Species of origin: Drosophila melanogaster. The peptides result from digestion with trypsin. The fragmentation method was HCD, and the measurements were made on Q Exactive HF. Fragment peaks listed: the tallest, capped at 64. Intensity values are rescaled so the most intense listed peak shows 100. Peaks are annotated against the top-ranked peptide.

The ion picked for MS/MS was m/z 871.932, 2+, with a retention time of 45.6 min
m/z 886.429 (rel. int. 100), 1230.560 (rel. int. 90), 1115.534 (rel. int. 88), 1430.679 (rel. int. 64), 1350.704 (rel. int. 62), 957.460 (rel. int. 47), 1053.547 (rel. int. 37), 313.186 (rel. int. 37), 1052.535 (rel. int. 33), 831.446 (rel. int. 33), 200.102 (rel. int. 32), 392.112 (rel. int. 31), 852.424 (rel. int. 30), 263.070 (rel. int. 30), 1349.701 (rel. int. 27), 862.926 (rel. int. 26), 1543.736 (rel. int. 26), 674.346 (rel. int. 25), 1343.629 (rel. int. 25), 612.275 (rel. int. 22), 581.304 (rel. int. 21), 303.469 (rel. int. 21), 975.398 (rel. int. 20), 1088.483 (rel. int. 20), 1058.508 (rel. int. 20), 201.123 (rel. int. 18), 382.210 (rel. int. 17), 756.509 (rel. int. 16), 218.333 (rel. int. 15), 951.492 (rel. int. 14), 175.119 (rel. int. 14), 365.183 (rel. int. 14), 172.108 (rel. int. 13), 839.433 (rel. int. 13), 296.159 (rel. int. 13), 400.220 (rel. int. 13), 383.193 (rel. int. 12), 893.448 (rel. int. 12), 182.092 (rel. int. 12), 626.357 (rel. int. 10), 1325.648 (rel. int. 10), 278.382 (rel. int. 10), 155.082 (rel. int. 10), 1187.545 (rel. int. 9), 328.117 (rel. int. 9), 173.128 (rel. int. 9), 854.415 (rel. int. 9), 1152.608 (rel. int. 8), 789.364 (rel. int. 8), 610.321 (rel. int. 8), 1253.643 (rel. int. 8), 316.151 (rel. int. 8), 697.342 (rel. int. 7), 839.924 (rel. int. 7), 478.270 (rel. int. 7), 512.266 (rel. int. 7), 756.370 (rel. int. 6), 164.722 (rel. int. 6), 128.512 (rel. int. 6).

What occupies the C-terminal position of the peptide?
Arginine, R.

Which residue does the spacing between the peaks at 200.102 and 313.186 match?
A residue mass of 113.084, that of leucine or isoleucine (L/I), matches the observed gap of 113.084.

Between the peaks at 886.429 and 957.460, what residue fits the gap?
Observed 71.031, residue mass 71.037, matched to alanine (A).

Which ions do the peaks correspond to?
[(175.119, "y1"), (674.346, "y5"), (789.364, "y6"), (886.429, "y7"), (957.460, "y8"), (1058.508, "y9"), (1115.534, "y10"), (1230.560, "y11"), (1343.629, "y12"), (1430.679, "y13"), (1543.736, "y14"), (200.102, "b2"), (313.186, "b3"), (400.220, "b4"), (1325.648, "y12-H2O"), (182.092, "b2-H2O"), (296.159, "b3-NH3"), (382.210, "b4-H2O"), (383.193, "b4-NH3"), (610.321, "b6-H2O"), (839.433, "b9-H2O"), (172.108, "a2"), (862.926, "precursor-H2O 2+"), (173.128, "int. IS-CO"), (201.123, "int. IS"), (316.151, "int. SLD")]

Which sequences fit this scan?
- QAISLDGTAPDQELER [almost certain, 99%]